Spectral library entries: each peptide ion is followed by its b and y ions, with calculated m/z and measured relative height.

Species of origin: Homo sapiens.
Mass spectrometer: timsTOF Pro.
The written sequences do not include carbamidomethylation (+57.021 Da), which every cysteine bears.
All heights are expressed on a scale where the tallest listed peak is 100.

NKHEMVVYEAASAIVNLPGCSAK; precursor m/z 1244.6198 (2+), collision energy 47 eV
509.2467 75 b4
522.2341 44 y5
619.2868 29 y6
732.3709 14 y7
739.3556 33 b6
838.4240 100 b7
846.4138 57 y8
1201.5670 74 b10
1216.6354 90 y12
1287.6726 56 y13

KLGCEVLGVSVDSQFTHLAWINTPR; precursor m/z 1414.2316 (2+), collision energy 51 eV
487.2623 73 y4
687.3494 41 b6
800.4335 52 b7
857.4550 100 b8
956.5234 20 b9
970.5469 36 y8
1107.6058 36 y9
1570.8125 39 y13

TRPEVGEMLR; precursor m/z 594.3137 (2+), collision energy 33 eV
258.1561 47 b2
288.2030 25 y2
419.2435 60 y3
484.2514 23 b4
583.3198 15 b5
605.3076 73 y5
640.3413 33 b6
704.3760 36 y6
769.3839 88 b7
833.4186 48 y7
900.4244 36 b8
930.4713 100 y8
1013.5084 83 b9

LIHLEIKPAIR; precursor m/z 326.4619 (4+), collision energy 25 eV
288.2030 23 y2
292.6976 22 y5^2
359.2401 23 y3
364.2343 38 b3
456.2929 100 y4
470.3029 16 y8^2
477.3184 14 b4
538.8324 17 y9^2
584.3879 29 y5
697.4719 18 y6
826.5145 15 y7
939.5986 3 y8

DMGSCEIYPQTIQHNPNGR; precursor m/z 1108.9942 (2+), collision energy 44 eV
391.1282 24 b4
443.2361 100 y4
551.1589 42 b5
557.2791 28 y5
680.2014 45 b6
694.3380 52 y6
793.2855 58 b7
822.3965 65 y7
956.3488 62 b8
1036.5283 11 y9
1261.6396 52 y11
1424.7029 35 y12
1666.8296 11 y14

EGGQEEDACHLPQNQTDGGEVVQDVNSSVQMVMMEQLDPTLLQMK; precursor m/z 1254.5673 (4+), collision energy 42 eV
278.1533 66 y2
406.2119 90 y3
519.2960 79 y4
593.8287 43 y10^2
630.2366 100 b6
632.3800 40 y5
723.8702 19 y12^2
745.2635 21 b7
830.4804 60 y7
897.8710 71 b16^2
945.5074 91 y8
1058.5914 17 y9
1126.4614 71 b21^2
1175.9957 36 b22^2
1240.0249 40 b23^2
1447.6101 72 b27^2

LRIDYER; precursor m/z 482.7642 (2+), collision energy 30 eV
270.1924 18 b2
304.1616 27 y2
383.2765 9 b3
467.2249 59 y3
498.3035 100 b4
582.2518 39 y4
661.3668 40 b5
695.3359 36 y5
790.4094 26 b6
851.4370 12 y6

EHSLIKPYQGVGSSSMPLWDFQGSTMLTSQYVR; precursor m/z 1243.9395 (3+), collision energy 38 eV
652.3413 10 y5
708.4039 26 b6
742.3806 23 b14^2
753.3890 12 y6
1080.5162 24 y18^2
1239.5751 9 y22^2
1242.6147 5 y11
1244.6019 100 b22^2
1370.6732 9 y12

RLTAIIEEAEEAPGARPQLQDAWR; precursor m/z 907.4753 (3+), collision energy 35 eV
361.1983 67 y2
432.2354 100 y3
507.2618 90 y8^2
547.2623 12 y4
555.3613 29 b5
585.3123 27 y9^2
620.8309 60 y10^2
628.3301 57 b11^2
668.4454 11 b6
697.8680 68 y12^2
733.3866 67 y13^2
788.4050 37 y6
797.4880 27 b7
797.9079 24 y14^2
862.4291 27 y15^2
916.4636 23 y7
926.5306 11 b8
1013.5163 57 y8
1087.5818 13 b20^2
1126.6102 26 b10
1145.0953 74 b21^2
1180.6139 32 b22^2
1273.6536 11 b23^2

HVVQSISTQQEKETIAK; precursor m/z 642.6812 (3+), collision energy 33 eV
218.1499 34 y2
237.1346 62 b2
276.1505 14 b5^2
331.2340 8 y3
332.6925 19 b6^2
336.2030 50 b3
345.2133 36 y6^2
376.2085 34 b7^2
409.7346 15 y7^2
432.2816 29 y4
464.2616 50 b4
473.7638 29 y8^2
537.7931 56 y9^2
551.2936 64 b5
561.3243 52 y5
588.3170 27 y10^2
619.3122 18 b11^2
631.8329 37 y11^2
664.3777 27 b6
688.3750 17 y12^2
689.4192 54 y6
731.8910 37 y13^2
747.8810 14 b13^2
751.4097 26 b7
795.9203 36 y14^2
798.4048 17 b14^2
818.4618 4 y7
845.4545 100 y15^2
852.4574 9 b8
854.9468 11 b15^2
890.4654 5 b16^2
894.9887 44 y16^2
946.5204 33 y8
980.5160 28 b9
1074.5790 13 y9
1108.5746 8 b10
1175.6266 24 y10
1237.6172 12 b11
1262.6587 9 y11
1462.7748 8 y13